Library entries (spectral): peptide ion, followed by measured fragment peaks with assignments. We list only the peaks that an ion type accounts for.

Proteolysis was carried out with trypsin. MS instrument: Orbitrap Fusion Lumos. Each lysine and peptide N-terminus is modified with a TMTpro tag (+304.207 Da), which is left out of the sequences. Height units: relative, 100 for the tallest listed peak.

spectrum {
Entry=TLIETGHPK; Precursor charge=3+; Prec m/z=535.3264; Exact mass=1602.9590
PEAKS
110.071:53.8 imm. H
274.689:5.5 y2++
305.214:25.4 whole tag
343.218:5.4 y3++
406.262:15.4 b1
451.319:50.9 y1
519.346:29.0 b2
548.372:100.0 y2
632.430:16.6 b3
761.470:12.4 b4
862.521:9.2 b5
901.529:8.4 b6-H2O
919.541:31.9 b6
1028.608:3.9 a7
1056.598:3.5 b7
}
Confidence: 0.99

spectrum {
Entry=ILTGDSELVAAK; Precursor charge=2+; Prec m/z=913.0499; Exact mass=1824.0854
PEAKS
305.214:39.8 whole tag
390.303:46.6 a1
418.299:100.0 b1
451.319:62.8 y1
522.356:58.3 y2
531.382:54.0 b2
593.393:98.1 y3
632.429:30.5 b3
692.463:31.8 y4
804.477:57.8 b5
805.546:20.0 y5
891.507:11.1 b6
904.043:17.1 precursor-H2O++
934.592:7.2 y6
992.557:10.7 a7
1020.550:53.5 b7
1021.630:27.4 y7
1115.619:9.1 b8-H2O
1133.638:64.2 b8
1136.652:8.0 y8
1193.666:20.6 y9
1232.704:66.8 b9
1294.717:24.5 y10
1303.742:38.2 b10
1374.781:18.6 b11
1407.808:25.4 y11
}
Confidence: 0.99

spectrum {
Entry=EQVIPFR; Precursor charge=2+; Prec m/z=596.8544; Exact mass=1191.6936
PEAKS
175.118:100.0 y1
305.161:17.8 y2-NH3
305.215:62.3 whole tag
402.212:67.2 y3-NH3
419.241:53.9 y3
434.258:32.8 b1
562.315:62.4 b2
587.849:18.5 precursor-H2O++
661.384:86.2 b3
759.452:50.4 y6
774.463:62.7 b4
}
Confidence: 0.90